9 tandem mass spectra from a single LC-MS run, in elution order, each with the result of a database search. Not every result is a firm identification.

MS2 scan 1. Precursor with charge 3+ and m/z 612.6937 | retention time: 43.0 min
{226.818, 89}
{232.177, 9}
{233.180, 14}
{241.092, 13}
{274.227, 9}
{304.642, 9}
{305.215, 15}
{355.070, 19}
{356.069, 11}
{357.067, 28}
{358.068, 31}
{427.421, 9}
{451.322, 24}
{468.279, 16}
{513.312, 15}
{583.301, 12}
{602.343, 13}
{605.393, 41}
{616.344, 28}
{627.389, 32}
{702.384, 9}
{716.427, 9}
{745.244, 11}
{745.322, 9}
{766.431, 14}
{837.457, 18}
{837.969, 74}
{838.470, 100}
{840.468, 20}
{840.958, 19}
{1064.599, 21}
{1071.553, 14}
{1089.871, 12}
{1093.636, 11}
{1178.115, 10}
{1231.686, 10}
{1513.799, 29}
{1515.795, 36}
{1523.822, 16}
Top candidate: [+304.2071]-YDSK[+304.2071]EPGK[+304.2071]
Match confidence: 0.65
Close rivals: anything else (0.35)
Neutral mass: 1835.059 Da
Matched peaks:
| m/z | ion |
|---|---|
| 305.22 | whole tag |
| 451.32 | y1 |
| 468.28 | b1 |
| 583.30 | b2 |
| 605.39 | y3 |
| 616.34 | b5^2+ |
| 627.39 | y6^2+ |
| 716.43 | y4-H2O |
| 1231.69 | b5 |

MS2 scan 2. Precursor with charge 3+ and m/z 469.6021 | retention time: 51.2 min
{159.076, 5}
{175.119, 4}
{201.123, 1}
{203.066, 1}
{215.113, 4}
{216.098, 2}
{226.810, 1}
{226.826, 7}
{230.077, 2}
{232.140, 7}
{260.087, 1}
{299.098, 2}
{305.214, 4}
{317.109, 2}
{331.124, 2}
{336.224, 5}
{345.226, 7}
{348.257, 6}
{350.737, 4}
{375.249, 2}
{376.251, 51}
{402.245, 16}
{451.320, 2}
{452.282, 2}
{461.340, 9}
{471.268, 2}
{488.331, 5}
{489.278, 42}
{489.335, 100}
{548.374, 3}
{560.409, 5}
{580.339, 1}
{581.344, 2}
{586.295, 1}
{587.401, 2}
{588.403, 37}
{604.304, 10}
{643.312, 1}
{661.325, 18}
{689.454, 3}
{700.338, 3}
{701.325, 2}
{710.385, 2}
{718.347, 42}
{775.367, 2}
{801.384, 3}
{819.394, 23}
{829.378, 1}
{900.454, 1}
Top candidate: [+304.2071]-ALVTGGDSGIGR
Match confidence: 0.99
Close rivals: none close
PTMs: a TMTpro tag on the N-terminus; Theoretical neutral mass: 1405.7850 Da; Matched intensity: 91%; Neutral mass: 1405.784 Da
Matched peaks:
| m/z | ion |
|---|---|
| 159.08 | internal-TG |
| 175.12 | y1 |
| 201.12 | internal-VT |
| 203.07 | internal-DS |
| 215.11 | y2-NH3 |
| 216.10 | internal-TGG |
| 230.08 | internal-GGD |
| 232.14 | y2 |
| 260.09 | internal-GDS |
| 305.21 | whole tag |
| 317.11 | internal-GGDS |
| 331.12 | internal-TGGD |
| 345.23 | y3 |
| 348.26 | a1 |
| 376.25 | b1 |
| 402.25 | y4 |
| 461.34 | a2 |
| 471.27 | y5-H2O |
| 489.28 | y5 |
| 489.34 | b2 |
| 560.41 | a3 |
| 586.30 | y6-H2O |
| 588.40 | b3 |
| 604.30 | y6 |
| 643.31 | y7-H2O |
| 661.33 | y7 |
| 689.45 | b4 |
| 700.34 | y8-H2O |
| 701.33 | y8-NH3 |
| 718.35 | y8 |
| 801.38 | y9-H2O |
| 819.39 | y9 |
| 900.45 | y10-H2O |

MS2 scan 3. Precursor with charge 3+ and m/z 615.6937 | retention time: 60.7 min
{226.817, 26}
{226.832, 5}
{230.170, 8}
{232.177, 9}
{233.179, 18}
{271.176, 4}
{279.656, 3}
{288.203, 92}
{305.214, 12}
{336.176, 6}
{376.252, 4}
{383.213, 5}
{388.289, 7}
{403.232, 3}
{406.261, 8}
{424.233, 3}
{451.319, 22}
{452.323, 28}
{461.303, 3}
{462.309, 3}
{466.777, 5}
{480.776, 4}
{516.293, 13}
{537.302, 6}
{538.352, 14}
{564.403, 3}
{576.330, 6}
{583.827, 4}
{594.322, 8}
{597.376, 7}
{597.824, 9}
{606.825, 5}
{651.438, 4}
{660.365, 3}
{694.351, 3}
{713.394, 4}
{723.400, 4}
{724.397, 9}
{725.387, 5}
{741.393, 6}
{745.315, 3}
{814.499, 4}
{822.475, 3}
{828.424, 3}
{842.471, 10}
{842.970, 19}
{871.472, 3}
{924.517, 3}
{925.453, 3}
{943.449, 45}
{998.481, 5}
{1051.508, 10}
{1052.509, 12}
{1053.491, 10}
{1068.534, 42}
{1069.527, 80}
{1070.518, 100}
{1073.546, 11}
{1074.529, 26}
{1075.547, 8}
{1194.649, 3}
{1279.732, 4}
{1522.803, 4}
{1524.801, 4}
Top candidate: [+304.2071]-ARDEAIAYLSK[+304.2071]
Match confidence: 0.90
Close rivals: none close
PTMs: a TMTpro tag on the N-terminus and a TMTpro tag on K11; Theoretical neutral mass: 1844.0653 Da; Matched intensity: 12%; Neutral mass: 1844.059 Da
Matched peaks:
| m/z | ion |
|---|---|
| 305.21 | whole tag |
| 376.25 | b1 |
| 424.23 | b5^2+ |
| 451.32 | y1 |
| 480.78 | b6^2+ |
| 516.29 | b7^2+ |
| 538.35 | y2 |
| 597.82 | b8^2+ |
| 651.44 | y3 |
| 814.50 | y4 |
| 1194.65 | b8 |

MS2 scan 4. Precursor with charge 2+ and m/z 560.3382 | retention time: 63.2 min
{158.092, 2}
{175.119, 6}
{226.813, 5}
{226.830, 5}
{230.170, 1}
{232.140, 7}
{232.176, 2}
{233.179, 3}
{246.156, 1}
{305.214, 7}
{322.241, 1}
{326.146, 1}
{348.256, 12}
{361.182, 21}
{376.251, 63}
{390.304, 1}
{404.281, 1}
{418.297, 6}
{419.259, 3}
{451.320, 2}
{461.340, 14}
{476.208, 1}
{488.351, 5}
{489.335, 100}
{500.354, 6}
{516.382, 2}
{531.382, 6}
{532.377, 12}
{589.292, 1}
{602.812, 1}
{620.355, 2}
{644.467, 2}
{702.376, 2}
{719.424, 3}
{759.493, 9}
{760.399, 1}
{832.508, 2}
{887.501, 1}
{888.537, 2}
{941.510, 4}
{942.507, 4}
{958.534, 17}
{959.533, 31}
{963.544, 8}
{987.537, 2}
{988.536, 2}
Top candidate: [+304.2071]-LLLDEGR
Match confidence: 0.50
Close rivals: [+304.2071]-LIIDEGR (0.50)
Neutral mass: 1118.662 Da
Matched peaks (first sequence):
| m/z | ion |
|---|---|
| 158.09 | y1-NH3 |
| 175.12 | y1 |
| 232.14 | y2 |
| 305.21 | whole tag |
| 361.18 | y3 |
| 390.30 | a1 |
| 418.30 | b1 |
| 476.21 | y4 |
| 531.38 | b2 |
| 589.29 | y5 |
| 644.47 | b3 |
| 702.38 | y6 |
| 759.49 | b4 |
| 888.54 | b5 |

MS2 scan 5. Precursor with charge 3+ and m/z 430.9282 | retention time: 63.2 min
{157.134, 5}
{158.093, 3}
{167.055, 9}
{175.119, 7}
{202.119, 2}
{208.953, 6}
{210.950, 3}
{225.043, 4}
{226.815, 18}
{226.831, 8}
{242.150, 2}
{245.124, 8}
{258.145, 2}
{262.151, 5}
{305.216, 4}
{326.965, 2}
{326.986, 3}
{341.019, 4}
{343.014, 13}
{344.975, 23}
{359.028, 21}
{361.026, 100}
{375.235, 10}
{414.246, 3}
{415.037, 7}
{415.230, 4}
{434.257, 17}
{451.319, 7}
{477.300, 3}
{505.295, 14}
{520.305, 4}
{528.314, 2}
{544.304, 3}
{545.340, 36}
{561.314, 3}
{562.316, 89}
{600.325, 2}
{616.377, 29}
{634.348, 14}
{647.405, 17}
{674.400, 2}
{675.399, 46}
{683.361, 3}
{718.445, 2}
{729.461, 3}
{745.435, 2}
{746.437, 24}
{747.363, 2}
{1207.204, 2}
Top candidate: [+304.2071]-EAGLALGLSR
Match confidence: 0.99
Close rivals: none close
PTMs: a TMTpro tag on the N-terminus; Theoretical neutral mass: 1289.7628 Da; Matched intensity: 56%; Neutral mass: 1289.763 Da
Matched peaks:
| m/z | ion |
|---|---|
| 158.09 | y1-NH3 |
| 175.12 | y1 |
| 242.15 | internal-AGL |
| 245.12 | y2-NH3 |
| 258.15 | internal-GLS |
| 262.15 | y2 |
| 305.22 | whole tag |
| 375.24 | y3 |
| 414.25 | y4-H2O |
| 415.23 | y4-NH3 |
| 434.26 | b1 |
| 477.30 | a2 |
| 505.30 | b2 |
| 528.31 | y5-NH3 |
| 544.30 | b3-H2O |
| 545.34 | y5 |
| 562.32 | b3 |
| 616.38 | y6 |
| 647.41 | a4 |
| 675.40 | b4 |
| 718.45 | a5 |
| 729.46 | y7 |
| 746.44 | b5 |

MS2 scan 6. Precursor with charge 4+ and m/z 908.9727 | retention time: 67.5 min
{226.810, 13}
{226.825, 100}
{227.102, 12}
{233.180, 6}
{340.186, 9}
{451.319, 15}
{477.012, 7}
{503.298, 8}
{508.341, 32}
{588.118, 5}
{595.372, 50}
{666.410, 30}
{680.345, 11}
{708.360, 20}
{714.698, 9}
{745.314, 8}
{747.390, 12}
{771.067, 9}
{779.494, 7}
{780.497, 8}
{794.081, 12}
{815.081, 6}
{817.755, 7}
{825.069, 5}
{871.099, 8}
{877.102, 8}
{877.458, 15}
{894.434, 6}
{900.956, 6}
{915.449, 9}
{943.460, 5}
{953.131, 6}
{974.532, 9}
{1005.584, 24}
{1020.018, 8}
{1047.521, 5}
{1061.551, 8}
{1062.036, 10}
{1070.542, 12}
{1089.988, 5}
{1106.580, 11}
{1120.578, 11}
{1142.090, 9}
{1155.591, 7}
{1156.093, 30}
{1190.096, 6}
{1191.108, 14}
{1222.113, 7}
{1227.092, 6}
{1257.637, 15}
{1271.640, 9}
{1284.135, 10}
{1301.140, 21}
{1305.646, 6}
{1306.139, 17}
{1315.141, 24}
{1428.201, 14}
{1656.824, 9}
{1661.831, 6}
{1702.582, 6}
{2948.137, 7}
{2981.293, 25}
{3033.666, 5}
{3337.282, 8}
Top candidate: [+304.2071]-YRDERYPTQSPMPLTVAC[+57.0215]ASPELASGK[+304.2071]
Match confidence: 0.90
Close rivals: none close
PTMs: a TMTpro tag on the N-terminus, carbamidomethylation on C18 and a TMTpro tag on K27; Theoretical neutral mass: 3631.8624 Da; Matched intensity: 32%; Neutral mass: 3631.862 Da
Matched peaks:
| m/z | ion |
|---|---|
| 340.19 | internal-PEL |
| 451.32 | y1 |
| 503.30 | y7^2+ |
| 508.34 | y2 |
| 595.37 | y3 |
| 666.41 | y4 |
| 680.35 | b14^3+ |
| 747.39 | y12^2+ |
| 779.49 | y5 |
| 1005.58 | y7 |
| 1020.02 | b14^2+ |
| 1062.04 | b15-NH3^2+ |
| 1070.54 | b15^2+ |
| 1155.59 | b17^2+ |
| 1227.09 | b18-NH3^2+ |
| 1305.65 | b20-H2O^2+ |
| 1306.14 | b20-NH3^2+ |

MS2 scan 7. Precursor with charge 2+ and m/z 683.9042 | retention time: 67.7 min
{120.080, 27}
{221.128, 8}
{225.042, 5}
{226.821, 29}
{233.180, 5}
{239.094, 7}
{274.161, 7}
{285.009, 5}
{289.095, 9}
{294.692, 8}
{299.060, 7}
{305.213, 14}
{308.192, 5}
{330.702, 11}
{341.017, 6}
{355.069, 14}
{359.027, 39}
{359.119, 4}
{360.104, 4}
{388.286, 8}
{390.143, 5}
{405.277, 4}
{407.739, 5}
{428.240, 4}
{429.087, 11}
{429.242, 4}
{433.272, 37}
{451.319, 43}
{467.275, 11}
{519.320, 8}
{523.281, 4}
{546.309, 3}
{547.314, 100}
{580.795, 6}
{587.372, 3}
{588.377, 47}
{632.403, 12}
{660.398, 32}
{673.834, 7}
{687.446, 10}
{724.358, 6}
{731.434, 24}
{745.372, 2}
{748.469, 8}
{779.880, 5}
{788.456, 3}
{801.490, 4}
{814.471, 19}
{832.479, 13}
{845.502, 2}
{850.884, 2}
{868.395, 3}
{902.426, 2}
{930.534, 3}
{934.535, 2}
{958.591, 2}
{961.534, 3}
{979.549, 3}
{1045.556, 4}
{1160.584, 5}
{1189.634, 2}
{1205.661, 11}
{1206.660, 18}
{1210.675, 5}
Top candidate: [+304.2071]-QADLILYAR
Match confidence: 0.90
Close rivals: none close
PTMs: a TMTpro tag on the N-terminus; Theoretical neutral mass: 1365.7941 Da; Matched intensity: 10%; Neutral mass: 1365.794 Da
Matched peaks:
| m/z | ion |
|---|---|
| 305.21 | whole tag |
| 405.28 | a1 |
| 433.27 | b1 |
| 748.47 | y6 |
| 845.50 | b5 |
| 934.54 | y8 |
| 958.59 | b6 |

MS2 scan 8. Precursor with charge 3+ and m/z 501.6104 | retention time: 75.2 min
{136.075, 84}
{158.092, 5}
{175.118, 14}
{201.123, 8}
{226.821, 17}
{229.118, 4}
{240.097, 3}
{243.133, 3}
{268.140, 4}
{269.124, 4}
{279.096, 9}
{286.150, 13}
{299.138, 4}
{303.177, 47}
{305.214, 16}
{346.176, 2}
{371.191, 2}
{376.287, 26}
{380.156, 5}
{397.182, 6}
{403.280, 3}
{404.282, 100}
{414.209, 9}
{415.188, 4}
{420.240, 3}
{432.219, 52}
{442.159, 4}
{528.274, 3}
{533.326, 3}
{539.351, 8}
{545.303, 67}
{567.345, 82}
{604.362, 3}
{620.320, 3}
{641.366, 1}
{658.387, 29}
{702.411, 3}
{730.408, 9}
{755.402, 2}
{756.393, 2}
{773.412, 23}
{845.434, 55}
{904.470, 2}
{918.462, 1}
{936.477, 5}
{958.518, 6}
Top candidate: [+304.2071]-VYYDLLEQR
Match confidence: 0.99
Close rivals: none close
PTMs: a TMTpro tag on the N-terminus; Theoretical neutral mass: 1501.8101 Da; Matched intensity: 91%; Neutral mass: 1501.809 Da
Matched peaks:
| m/z | ion |
|---|---|
| 136.08 | imm Y |
| 158.09 | y1-NH3 |
| 175.12 | y1 |
| 201.12 | internal-DL-CO |
| 229.12 | internal-DL |
| 243.13 | internal-LE |
| 279.10 | internal-YD |
| 286.15 | y2-NH3 |
| 303.18 | y2 |
| 305.21 | whole tag |
| 371.19 | internal-LEQ |
| 376.29 | a1 |
| 404.28 | b1 |
| 414.21 | y3-H2O |
| 432.22 | y3 |
| 442.16 | internal-YYD |
| 528.27 | y4-NH3 |
| 539.35 | a2 |
| 545.30 | y4 |
| 567.35 | b2 |
| 641.37 | y5-NH3 |
| 658.39 | y5 |
| 702.41 | a3 |
| 730.41 | b3 |
| 755.40 | y6-H2O |
| 756.39 | y6-NH3 |
| 773.41 | y6 |
| 845.43 | b4 |
| 918.46 | y7-H2O |
| 936.48 | y7 |
| 958.52 | b5 |

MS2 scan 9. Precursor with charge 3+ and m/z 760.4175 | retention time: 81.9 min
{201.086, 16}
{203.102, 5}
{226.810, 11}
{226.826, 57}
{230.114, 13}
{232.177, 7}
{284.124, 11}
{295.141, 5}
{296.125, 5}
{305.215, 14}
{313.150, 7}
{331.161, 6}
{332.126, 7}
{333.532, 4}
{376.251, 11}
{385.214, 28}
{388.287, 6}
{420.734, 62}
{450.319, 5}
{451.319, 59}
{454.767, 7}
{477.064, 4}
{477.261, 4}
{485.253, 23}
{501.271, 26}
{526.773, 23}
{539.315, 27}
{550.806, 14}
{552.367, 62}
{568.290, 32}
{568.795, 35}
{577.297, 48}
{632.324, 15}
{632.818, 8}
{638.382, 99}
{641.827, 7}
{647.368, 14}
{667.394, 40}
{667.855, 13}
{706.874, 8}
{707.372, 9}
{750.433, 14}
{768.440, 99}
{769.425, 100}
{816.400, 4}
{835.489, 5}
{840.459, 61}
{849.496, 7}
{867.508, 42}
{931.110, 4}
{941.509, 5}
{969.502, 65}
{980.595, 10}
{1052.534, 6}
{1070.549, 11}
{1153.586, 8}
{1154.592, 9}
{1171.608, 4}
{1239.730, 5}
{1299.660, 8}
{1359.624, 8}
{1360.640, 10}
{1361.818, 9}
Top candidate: [+304.2071]-AYVMAETTQLVTDTK[+304.2071]
Match confidence: 0.99
Close rivals: none close
PTMs: a TMTpro tag on the N-terminus and a TMTpro tag on K15; Theoretical neutral mass: 2278.2376 Da; Matched intensity: 61%; Neutral mass: 2278.231 Da
Matched peaks:
| m/z | ion |
|---|---|
| 201.09 | internal-AE |
| 203.10 | internal-TT |
| 230.11 | internal-TQ |
| 305.22 | whole tag |
| 313.15 | internal-TTQ-H2O |
| 331.16 | internal-TTQ |
| 332.13 | internal-MAE |
| 376.25 | b1 |
| 451.32 | y1 |
| 539.32 | b2 |
| 552.37 | y2 |
| 638.38 | b3 |
| 647.37 | y9-NH3^2+ |
| 667.39 | y3 |
| 750.43 | y4-H2O |
| 768.44 | y4 |
| 769.43 | b4 |
| 840.46 | b5 |
| 849.50 | y5-H2O |
| 867.51 | y5 |
| 941.51 | a6 |
| 969.50 | b6 |
| 980.60 | y6 |
| 1052.53 | b7-H2O |
| 1070.55 | b7 |
| 1153.59 | b8-H2O |
| 1154.59 | b8-H2O isotope |
| 1171.61 | b8 |
| 1299.66 | b9 |

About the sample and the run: Digestion was done with trypsin. The mass spectrometer was Orbitrap Fusion Lumos.